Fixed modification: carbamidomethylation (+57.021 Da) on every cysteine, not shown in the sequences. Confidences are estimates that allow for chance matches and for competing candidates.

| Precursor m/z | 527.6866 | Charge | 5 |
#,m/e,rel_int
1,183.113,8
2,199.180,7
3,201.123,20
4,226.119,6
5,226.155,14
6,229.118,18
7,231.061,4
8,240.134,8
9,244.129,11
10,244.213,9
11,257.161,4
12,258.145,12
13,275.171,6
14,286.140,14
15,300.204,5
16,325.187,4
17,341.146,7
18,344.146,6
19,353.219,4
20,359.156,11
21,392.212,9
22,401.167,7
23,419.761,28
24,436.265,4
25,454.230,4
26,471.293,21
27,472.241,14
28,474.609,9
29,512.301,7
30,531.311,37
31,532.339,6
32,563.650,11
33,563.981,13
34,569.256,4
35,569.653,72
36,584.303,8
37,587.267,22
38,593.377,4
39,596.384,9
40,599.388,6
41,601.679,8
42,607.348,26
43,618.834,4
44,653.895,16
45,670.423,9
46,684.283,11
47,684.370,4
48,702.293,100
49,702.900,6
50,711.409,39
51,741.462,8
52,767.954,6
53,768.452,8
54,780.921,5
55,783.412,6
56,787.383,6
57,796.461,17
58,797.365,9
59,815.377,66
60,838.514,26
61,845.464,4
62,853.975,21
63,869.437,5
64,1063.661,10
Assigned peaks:
y2 +QK 275.171
y4 +PV 471.293
y5 +K 599.388
y6 +A 670.423
y7 +A 741.462
y8 +P 838.514
y8²⁺ 419.761
y10 +PK 1063.661
y10²⁺ 532.339
y11²⁺ +K 596.384
y12²⁺ +D 653.895
y12³⁺ 436.265
y13²⁺ +D 711.409
y13³⁺ 474.609
y14²⁺ +L 767.954
y14³⁺ 512.301
y15²⁺ +G 796.461
y15³⁺ 531.311
y16²⁺ +D 853.975
y16³⁺ 569.653
y17³⁺ +L 607.348
b2 +KD 244.129
b3 +D 359.156
b4 +L 472.241
b5 +D 587.267
b6 +D 702.293
b7 +L 815.377
y2-H2O 257.161
y2-NH3 258.145
y13-NH3²⁺ 702.900
y16-NH3²⁺ 845.464
b2-H2O 226.119
b3-H2O 341.146
b4-H2O 454.230
b5-H2O 569.256
b6-H2O 684.283
b7-H2O 797.365
a7 787.383
DL-CO internal 201.123
KP internal 226.155
DL internal 229.118
DD internal 231.061
PAA internal 240.134
LDG internal 286.140
PVQ internal 325.187
DDL internal 344.146
DGLD internal 401.167
PKPAAK internal 593.377
y14²⁺ iso1 768.452
Proposed sequence: KDDLDDLLDGLDDKPKPAAKPVQK, 0.99
Modifications: none
Formula: C115H192N30O40
Calculated mass: 2633.3912 Da
Matched intensity: 88%
Cleavages seen: 19 of 23
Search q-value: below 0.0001
From protein: LIM zinc finger domain containing protein (EHI_022960, C4LUK9)
Location: 125-148

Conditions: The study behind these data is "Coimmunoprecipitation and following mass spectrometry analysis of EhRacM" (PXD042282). The material is from Entamoeba histolytica HM-1:IMSS. Experimental condition: strain: HM-1:IMSS; material: trophozoites; genotype: HA-EhRacM overexpression; treatment: DSP crosslinking; medium: BIS medium; extract: anti-HA co-immunoprecipitation eluate. Digestion of the proteins employed trypsin. For these measurements the instrument was Orbitrap Fusion Lumos.